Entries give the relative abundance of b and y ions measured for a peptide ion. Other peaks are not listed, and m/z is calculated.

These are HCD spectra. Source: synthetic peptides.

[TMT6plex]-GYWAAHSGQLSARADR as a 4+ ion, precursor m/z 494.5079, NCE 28
175.12[15] y1|399.87[48] y11 3+
423.55[15] y12 3+|447.23[4] y13 3+
450.26[8] b2|458.24[15] b6 2+
487.26[31] y9 2+|501.75[10] b7 2+
530.78[100] y10 2+|594.29[4] b9 2+
599.31[44] y11 2+|600.97[10] b15 3+
634.83[19] y12 2+|636.33[15] b3
650.84[2] b10 2+|670.34[6] y13 2+
707.37[21] b4|778.41[27] b5

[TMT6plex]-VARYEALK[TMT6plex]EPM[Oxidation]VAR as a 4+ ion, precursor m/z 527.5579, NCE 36
175.12[48] y1|278.69[24] b3 2+
329.24[10] b1|345.22[5] y3
400.28[5] b2|424.75[19] b5 2+
460.26[5] b6 2+|463.96[10] b8 3+
506.97[100] b9 3+|538.31[5] y7 2+
588.34[24] b11 3+|589.31[14] y5
594.85[5] y8 2+|621.36[10] b12 3+
630.37[90] y9 2+|645.04[14] b13 3+

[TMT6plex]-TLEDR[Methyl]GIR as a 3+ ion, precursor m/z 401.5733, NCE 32
175.12[28] y1|258.17[60] y4 2+
288.20[3] y2|315.69[100] y5 2+
331.22[18] b1|345.22[25] y3
429.75[5] b5 2+|436.75[9] y7 2+
444.30[21] b2|458.26[17] b6 2+
514.80[19] b7 2+|573.34[37] b3
688.37[21] b4

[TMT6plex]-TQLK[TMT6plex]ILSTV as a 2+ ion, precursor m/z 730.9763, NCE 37
118.09[1] y1|219.13[7] y2
306.17[2] y3|331.22[23] b1
459.28[24] b2|465.31[77] b4 2+
521.85[93] b5 2+|572.36[16] b3
578.40[100] b6 2+|621.91[65] b7 2+
672.44[25] b8 2+|889.59[10] y6
929.62[4] b4|1002.68[6] y7
1042.70[3] b5|1130.73[7] y8
1155.79[1] b6

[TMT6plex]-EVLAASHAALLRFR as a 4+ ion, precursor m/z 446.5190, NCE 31
175.12[9] y1|322.19[4] y2
328.53[42] y8 3+|352.73[2] y5 2+
357.55[25] y9 3+|359.21[31] b1
381.22[14] y10 3+|388.25[15] y6 2+
404.90[10] y11 3+|423.77[72] y7 2+
442.60[1] y12 3+|458.28[100] b2
469.27[3] b7 2+|478.29[1] y3
487.96[1] b12 3+|492.30[61] y8 2+
504.79[2] b8 2+|535.81[85] y9 2+
540.31[3] b9 2+|591.37[3] y4
606.85[74] y11 2+|642.40[62] b4
663.39[9] y12 2+|704.46[2] y5
712.93[3] y13 2+|713.44[27] b5
775.49[5] y6|800.47[15] b6
846.53[6] y7

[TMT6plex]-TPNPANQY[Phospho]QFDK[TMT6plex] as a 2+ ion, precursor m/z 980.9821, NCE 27
331.22[100] b1|376.28[84] y1
491.30[10] y2|542.31[56] b3
638.37[7] y3|639.37[3] b4
710.33[12] y9 2+|766.43[6] y4
815.88[89] y11 2+|824.45[10] b6
952.50[5] b7|1009.46[9] y5
1137.52[6] y6|1195.53[3] b8
1251.56[9] y7|1323.59[4] b9
1419.65[28] y9|1470.66[3] b10
1585.69[30] b11|1630.75[43] y11

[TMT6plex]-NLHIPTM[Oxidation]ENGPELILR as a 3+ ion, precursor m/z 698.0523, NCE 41
175.12[20] y1|288.20[7] y2
297.68[24] b3 2+|344.21[43] b1
354.22[5] b4 2+|370.74[1] y6 2+
401.29[7] y3|402.75[1] b5 2+
453.27[3] b6 2+|457.30[96] b2
514.37[13] y4|594.36[100] b3
643.41[3] y5|707.44[19] b4
740.47[13] y6|797.49[23] y7
911.53[17] y8|1040.57[12] y9
1181.62[1] b8

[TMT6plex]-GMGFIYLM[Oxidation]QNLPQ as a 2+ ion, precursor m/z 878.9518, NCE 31
147.08[13] y1|244.13[100] y2
357.21[4] y3|418.23[2] b2
475.25[2] b3|622.32[11] b4
735.41[22] b5|898.47[26] b6
1011.55[22] b7|1158.59[7] b8
1286.65[3] b9|1400.69[11] b10
1513.77[8] b11

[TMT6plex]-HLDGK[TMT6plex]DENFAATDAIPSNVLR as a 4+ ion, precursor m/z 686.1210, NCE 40
175.12[19] y1|288.20[7] y2
298.17[4] b3 2+|343.20[8] y6 2+
367.23[13] b1|375.55[14] b6 3+
387.27[2] y3|418.57[9] b7 3+
456.58[28] b8 3+|480.31[5] b2
501.31[5] y4|505.31[5] b5 2+
505.60[12] b9 3+|529.28[4] b10 3+
562.83[19] b6 2+|588.35[16] y5
595.34[18] b3|627.35[14] b7 2+
684.37[46] b8 2+|685.40[100] y6
757.90[22] b9 2+|793.42[19] b10 2+
798.48[4] y7|828.94[6] b11 2+
869.52[9] y8|879.46[3] b12 2+
936.98[21] b13 2+|972.50[2] b14 2+
984.55[4] y9|1085.59[4] y10
1156.63[3] y11

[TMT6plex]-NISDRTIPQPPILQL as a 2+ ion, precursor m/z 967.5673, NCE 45
132.10[13] y1|260.16[11] y2
344.21[100] b1|373.24[6] y3
457.30[43] b2|515.30[29] b7 2+
544.33[25] b3|563.82[24] b8 2+
583.38[4] y5|627.85[82] b9 2+
659.36[90] b4|676.38[44] b10 2+
680.43[26] y6|724.91[9] b11 2+
815.46[17] b5|916.50[11] b6
1029.59[8] b7|1126.64[4] b8
1254.70[16] b9|1275.78[5] y11

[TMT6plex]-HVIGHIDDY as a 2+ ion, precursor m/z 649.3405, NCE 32
182.08[7] y1|297.11[7] y2
318.71[3] b4 2+|367.23[32] b1
387.23[89] b5 2+|412.14[3] y3
443.78[13] b6 2+|466.30[47] b2
501.29[52] b7 2+|525.22[3] y4
558.80[59] b8 2+|579.38[68] b3
636.40[100] b4|662.28[7] y5
719.30[9] y6|773.46[44] b5
832.38[4] y7|886.55[2] b6
931.45[2] y8|1116.60[2] b8

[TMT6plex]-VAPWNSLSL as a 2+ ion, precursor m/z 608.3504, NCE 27
132.10[14] y1|219.13[90] y2
329.24[6] b1|332.22[10] y3
400.28[59] b2|497.33[8] b3
683.41[65] b4|797.45[59] b5
884.48[100] b6|997.57[53] b7